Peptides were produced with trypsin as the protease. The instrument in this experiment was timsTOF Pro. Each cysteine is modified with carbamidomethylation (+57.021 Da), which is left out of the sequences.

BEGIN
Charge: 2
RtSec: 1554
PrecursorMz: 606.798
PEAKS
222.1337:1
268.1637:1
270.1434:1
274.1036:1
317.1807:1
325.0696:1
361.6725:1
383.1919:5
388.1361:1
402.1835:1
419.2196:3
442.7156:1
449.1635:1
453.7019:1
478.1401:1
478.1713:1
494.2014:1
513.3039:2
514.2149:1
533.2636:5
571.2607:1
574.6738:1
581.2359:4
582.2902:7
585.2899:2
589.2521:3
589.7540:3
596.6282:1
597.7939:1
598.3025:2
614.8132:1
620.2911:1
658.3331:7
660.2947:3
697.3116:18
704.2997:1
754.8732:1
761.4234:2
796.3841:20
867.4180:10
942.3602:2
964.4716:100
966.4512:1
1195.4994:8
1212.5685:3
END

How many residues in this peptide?
Number of residues: 11.

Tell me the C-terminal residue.
K (lysine).

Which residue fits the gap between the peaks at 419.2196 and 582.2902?
The gap comes to 163.0706. The residue that fits is tyrosine (Y), residue mass 163.0633.

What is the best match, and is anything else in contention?
FTPAVDYNTGK
Conf.: 99%
Competing matches: n/a

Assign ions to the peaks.
964.4716 (y9), 796.3841 (y7), 697.3116 (y6), 867.4180 (y8), 582.2902 (y5), 533.2636 (y10²⁺), 383.1919 (int. PAVD), 660.2947 (int. PAVDYN), 419.2196 (y4), 270.1434 (int. TPA), 268.1637 (int. PAV), 597.7939 (p-H2O²⁺)

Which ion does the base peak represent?
The annotation at m/z 964.4716 is y9, which stands for the last 9 residues (PAVDYNTGK), charge 1+.

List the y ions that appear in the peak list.
y4, y5, y6, y7, y8, y9 and y10.

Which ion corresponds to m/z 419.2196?
mz=419.2196; ion=y4; description=the last 4 residues (NTGK), charge 1+